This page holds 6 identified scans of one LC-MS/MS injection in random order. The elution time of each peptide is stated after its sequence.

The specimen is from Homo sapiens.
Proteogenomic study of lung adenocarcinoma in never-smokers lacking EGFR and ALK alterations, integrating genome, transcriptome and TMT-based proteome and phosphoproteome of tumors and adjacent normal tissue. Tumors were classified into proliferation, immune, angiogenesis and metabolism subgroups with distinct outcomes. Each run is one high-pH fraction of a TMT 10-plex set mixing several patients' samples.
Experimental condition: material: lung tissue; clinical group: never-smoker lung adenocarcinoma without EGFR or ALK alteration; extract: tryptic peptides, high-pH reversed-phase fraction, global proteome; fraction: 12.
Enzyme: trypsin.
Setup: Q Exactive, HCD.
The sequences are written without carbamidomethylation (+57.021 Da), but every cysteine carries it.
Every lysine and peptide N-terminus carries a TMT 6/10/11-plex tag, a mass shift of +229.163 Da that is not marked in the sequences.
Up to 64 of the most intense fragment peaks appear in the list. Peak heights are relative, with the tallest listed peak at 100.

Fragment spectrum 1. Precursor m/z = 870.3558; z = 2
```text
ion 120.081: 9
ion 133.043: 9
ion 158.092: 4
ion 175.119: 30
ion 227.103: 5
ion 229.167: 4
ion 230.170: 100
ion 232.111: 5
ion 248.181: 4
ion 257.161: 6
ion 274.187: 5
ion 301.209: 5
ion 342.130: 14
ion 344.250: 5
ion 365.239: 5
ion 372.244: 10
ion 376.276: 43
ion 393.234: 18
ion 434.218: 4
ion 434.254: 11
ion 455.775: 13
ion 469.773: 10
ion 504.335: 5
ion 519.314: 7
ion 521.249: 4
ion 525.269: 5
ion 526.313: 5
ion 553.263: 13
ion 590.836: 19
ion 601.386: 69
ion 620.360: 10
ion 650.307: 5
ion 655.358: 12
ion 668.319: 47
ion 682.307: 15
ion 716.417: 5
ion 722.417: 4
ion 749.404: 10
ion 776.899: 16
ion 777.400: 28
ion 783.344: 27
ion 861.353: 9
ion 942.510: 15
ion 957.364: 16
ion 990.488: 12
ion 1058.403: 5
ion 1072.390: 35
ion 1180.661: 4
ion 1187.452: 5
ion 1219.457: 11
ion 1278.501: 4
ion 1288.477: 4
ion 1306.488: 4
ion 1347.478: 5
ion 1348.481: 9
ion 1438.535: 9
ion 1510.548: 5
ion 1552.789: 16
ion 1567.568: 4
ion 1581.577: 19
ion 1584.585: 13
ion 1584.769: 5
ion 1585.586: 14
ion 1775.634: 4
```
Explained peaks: 175.119: y1; 274.187: y2; 434.218: y3; 521.249: y4; 668.319: y5; 783.344: y6; 1058.403: y8; 1187.452: y9; 1347.478: y10; 393.234: b1; 553.263: b2; 682.307: b3; 957.364: b5; 1072.390: b6; 1219.457: b7; 1306.488: b8; 158.092: y1-NH3; 257.161: y2-NH3; 650.307: y5-H2O; 1288.477: b8-H2O; 365.239: a1; 525.269: a2; 1278.501: a8; 861.353: precursor-H2O²⁺; 120.081: F immonium; 133.043: C(cam) immonium; 230.170: whole tag
Possible peptides:
#1 YCECDDFSCVR (99%)
Eluted at 123.2 min

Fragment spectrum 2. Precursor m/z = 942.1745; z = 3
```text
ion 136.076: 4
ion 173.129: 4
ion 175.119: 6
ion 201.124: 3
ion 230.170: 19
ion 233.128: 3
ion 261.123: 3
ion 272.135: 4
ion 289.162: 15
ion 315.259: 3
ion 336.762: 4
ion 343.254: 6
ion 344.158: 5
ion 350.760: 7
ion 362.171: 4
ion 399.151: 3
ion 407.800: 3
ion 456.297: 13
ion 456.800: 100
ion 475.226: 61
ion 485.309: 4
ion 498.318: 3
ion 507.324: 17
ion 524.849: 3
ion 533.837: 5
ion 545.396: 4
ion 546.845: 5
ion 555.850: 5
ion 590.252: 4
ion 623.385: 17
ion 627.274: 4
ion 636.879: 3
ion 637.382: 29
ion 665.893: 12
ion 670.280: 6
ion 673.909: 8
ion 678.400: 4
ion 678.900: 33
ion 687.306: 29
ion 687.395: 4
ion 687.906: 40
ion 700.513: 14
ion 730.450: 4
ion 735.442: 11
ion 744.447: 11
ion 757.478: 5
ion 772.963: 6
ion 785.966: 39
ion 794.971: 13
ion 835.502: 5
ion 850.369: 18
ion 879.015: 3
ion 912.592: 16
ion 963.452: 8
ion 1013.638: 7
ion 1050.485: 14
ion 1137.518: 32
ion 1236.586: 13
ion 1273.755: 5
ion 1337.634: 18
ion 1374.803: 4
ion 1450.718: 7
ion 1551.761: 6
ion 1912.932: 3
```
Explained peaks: 175.119: y1; 289.162: y3; 475.226: y5; 590.252: y6; 687.306: y7; 344.158: y7²⁺; 850.369: y8; 963.452: y9; 1050.485: y10; 1137.518: y11; 1236.586: y12; 1337.634: y13; 1450.718: y14; 1551.761: y15; 1912.932: y18; 343.254: b1; 700.513: b2; 350.760: b2²⁺; 912.592: b4; 456.800: b4²⁺; 1013.638: b5; 507.324: b5²⁺; 555.850: b6²⁺; 1273.755: b7; 637.382: b7²⁺; 1374.803: b8; 687.906: b8²⁺; 744.447: b9²⁺; 794.971: b10²⁺; 272.135: y3-NH3; 670.280: y7-NH3; 498.318: b5-H2O²⁺; 546.845: b6-H2O²⁺; 678.900: b8-H2O²⁺; 735.442: b9-H2O²⁺; 785.966: b10-H2O²⁺; 835.502: b11-H2O²⁺; 879.015: b12-H2O²⁺; 315.259: a1; 173.129: int TV-CO; 201.124: int TV; 233.128: int PY-CO; 261.123: int PY; 362.171: int TPY; 399.151: int PDGE; 136.076: Y immonium; 230.170: whole tag
Possible peptides:
#1 LKPDTPYTITVSSLYPDGEGGR (99%)
Eluted at 156.1 min

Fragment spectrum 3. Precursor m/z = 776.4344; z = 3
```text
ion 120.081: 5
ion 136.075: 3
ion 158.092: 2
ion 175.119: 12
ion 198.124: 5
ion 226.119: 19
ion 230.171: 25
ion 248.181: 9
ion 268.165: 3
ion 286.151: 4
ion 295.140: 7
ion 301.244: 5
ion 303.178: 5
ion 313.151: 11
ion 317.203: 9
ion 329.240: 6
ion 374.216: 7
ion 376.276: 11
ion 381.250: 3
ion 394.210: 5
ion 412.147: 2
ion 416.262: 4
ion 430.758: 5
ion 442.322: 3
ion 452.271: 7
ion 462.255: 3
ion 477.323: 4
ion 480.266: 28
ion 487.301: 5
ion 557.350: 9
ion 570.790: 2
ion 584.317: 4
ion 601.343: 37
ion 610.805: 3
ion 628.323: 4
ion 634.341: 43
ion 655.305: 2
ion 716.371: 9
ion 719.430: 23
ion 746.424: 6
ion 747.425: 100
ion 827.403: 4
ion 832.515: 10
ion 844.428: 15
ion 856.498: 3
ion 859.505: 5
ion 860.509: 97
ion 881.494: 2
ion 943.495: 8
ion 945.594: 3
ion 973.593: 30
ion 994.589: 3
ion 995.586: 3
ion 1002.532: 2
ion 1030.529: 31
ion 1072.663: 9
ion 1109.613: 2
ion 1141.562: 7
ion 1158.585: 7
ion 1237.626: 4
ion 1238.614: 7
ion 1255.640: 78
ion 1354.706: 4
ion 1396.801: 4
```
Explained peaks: 175.119: y1; 303.178: y2; 416.262: y3; 487.301: y4; 601.343: y5; 716.371: y6; 844.428: y7; 943.495: y8; 1030.529: y9; 1158.585: y10; 1255.640: y11; 628.323: y11²⁺; 1354.706: y12; 317.203: b1; 480.266: b2; 634.341: b4; 747.425: b5; 860.509: b6; 973.593: b7; 1072.663: b8; 158.092: y1-NH3; 286.151: y2-NH3; 584.317: y5-NH3; 827.403: y7-NH3; 1141.562: y10-NH3; 570.790: y10-H2O²⁺; 1237.626: y11-H2O; 1238.614: y11-NH3; 462.255: b2-H2O; 452.271: a2; 719.430: a5; 832.515: a6; 945.594: a7; 198.124: int PQ-CO; 226.119: int PQ; 268.165: int PGL; 295.140: int PQS-H2O; 313.151: int PQS; 381.250: int PGLL; 655.305: int PQSVQD; 136.075: Y immonium; 230.171: whole tag
Possible peptides:
#1 SYPGLLIVPQSVQDNALQR (99%)
Eluted at 164.7 min

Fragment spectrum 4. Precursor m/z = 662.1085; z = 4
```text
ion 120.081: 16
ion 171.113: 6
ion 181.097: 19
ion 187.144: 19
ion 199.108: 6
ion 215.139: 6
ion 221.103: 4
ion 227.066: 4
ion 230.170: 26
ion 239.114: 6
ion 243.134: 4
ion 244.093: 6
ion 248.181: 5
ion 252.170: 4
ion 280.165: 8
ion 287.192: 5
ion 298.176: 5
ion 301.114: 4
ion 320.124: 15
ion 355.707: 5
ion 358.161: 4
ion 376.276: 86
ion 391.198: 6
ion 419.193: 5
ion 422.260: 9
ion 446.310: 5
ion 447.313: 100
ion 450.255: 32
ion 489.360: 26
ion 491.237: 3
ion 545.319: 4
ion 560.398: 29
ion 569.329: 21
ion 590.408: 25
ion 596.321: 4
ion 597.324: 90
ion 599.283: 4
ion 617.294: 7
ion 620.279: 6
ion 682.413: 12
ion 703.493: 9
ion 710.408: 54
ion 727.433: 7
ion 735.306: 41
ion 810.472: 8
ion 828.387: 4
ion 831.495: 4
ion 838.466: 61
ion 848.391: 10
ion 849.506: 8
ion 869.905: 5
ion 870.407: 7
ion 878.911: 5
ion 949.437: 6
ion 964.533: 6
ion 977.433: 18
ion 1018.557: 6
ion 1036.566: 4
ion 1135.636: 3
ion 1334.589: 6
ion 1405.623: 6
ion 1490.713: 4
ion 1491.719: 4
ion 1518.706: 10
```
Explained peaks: 376.276: y1; 447.313: y2; 560.398: y3; 849.506: y6; 964.533: y7; 287.192: b1; 450.255: b2; 597.324: b3; 710.408: b4; 838.466: b5; 1036.566: b7; 1135.636: b8; 831.495: y6-H2O; 1018.557: b7-H2O; 422.260: a2; 569.329: a3; 682.413: a4; 810.472: a5; 171.113: int PT-CO; 181.097: int PT-H2O; 187.144: int TI-CO; 199.108: int PT; 215.139: int TI; 244.093: int QD; 280.165: int PTV-H2O; 298.176: int PTV; 301.114: int QDG; 320.124: int FGD; 419.193: int VFGD; 617.294: int PTVFGD; 120.081: F immonium; 230.170: whole tag
Possible peptides:
#1 GYFIQPTVFGDVQDGMTIAK (99%)
Eluted at 173.0 min

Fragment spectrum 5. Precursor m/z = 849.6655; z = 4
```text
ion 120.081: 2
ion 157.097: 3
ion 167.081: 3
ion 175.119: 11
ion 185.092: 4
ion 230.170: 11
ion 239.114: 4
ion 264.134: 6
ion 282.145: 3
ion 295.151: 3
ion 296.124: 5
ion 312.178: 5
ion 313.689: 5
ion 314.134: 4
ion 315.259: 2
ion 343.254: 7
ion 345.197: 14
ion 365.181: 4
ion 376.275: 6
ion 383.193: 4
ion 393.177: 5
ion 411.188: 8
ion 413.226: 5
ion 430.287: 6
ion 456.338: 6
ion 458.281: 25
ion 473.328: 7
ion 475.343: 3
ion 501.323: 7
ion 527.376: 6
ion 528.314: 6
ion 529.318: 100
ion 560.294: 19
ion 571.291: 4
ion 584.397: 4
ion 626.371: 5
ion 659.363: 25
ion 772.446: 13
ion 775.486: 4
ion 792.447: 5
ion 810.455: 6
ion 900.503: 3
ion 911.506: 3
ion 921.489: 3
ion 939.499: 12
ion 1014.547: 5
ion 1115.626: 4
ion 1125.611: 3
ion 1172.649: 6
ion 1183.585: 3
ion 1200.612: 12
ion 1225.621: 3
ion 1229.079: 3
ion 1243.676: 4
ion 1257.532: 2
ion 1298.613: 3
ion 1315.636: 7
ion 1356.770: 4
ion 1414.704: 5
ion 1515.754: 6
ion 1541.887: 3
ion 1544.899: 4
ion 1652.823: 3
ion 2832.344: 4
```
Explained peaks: 175.119: y1; 312.178: y2; 413.226: y3; 560.294: y4; 659.363: y5; 772.446: y6; 900.503: y7; 1014.547: y8; 1200.612: y10; 1315.636: y11; 1414.704: y12; 1515.754: y13; 1652.823: y14; 1229.079: y21²⁺; 345.197: b1; 458.281: b2; 529.318: b3; 626.371: b4; 810.455: b6; 939.499: b7; 295.151: y2-NH3; 1183.585: y10-NH3; 1298.613: y11-NH3; 792.447: b6-H2O; 921.489: b7-H2O; 430.287: a2; 501.323: a3; 911.506: a7; 157.097: int PS-CO; 167.081: int PS-H2O; 185.092: int PS; 239.114: int HT; 264.134: int PPS-H2O; 282.145: int PPS; 296.124: int PSE-H2O; 314.134: int PSE; 411.188: int PPSE; 120.081: F immonium; 230.170: whole tag
Possible peptides:
#1 DLAPPSEPSESFQEHTVDGENQIVFTHR (99%)
Probably co-isolated: ILAGPAGDSNVVK, 2+, precursor 850.01. Ions: 376.275: y1; 456.338: b2; 475.343: y2; 527.376: b3; 584.397: b4; 775.486: y5; 1115.626: y9; 1125.611: b10; 1172.649: y10; 1356.770: y12
Eluted at 140.8 min

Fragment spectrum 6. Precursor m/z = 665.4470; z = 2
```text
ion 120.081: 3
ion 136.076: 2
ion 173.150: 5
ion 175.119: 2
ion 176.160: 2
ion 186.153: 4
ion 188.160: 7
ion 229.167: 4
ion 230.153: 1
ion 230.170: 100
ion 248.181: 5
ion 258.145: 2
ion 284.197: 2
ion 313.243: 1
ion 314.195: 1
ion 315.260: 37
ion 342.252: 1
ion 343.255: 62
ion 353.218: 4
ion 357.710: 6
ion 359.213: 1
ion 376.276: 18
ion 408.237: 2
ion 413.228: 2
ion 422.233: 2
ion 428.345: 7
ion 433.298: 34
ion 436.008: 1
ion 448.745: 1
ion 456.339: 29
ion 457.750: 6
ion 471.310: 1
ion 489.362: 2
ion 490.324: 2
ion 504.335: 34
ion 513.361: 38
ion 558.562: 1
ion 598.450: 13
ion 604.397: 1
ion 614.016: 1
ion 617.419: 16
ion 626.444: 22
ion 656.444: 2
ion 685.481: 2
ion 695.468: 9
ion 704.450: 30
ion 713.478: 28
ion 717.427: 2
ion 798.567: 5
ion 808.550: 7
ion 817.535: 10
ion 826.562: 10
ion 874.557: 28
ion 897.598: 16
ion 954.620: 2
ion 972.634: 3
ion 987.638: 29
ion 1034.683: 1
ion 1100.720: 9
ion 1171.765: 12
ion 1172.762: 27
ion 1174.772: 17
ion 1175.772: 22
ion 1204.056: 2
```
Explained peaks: 376.276: y1; 433.298: y2; 504.335: y3; 617.419: y4; 704.450: y5; 817.535: y6; 874.557: y7; 987.638: y8; 343.255: b1; 456.339: b2; 513.361: b3; 626.444: b4; 713.478: b5; 826.562: b6; 897.598: b7; 954.620: b8; 695.468: b5-H2O; 808.550: b6-H2O; 315.260: a1; 428.345: a2; 598.450: a4; 685.481: a5; 798.567: a6; 656.444: precursor-H2O²⁺; 258.145: int GLS; 284.197: int LGL; 230.170: whole tag
Possible peptides:
#1 LLGLSLAGK (99%)
Eluted at 163.6 min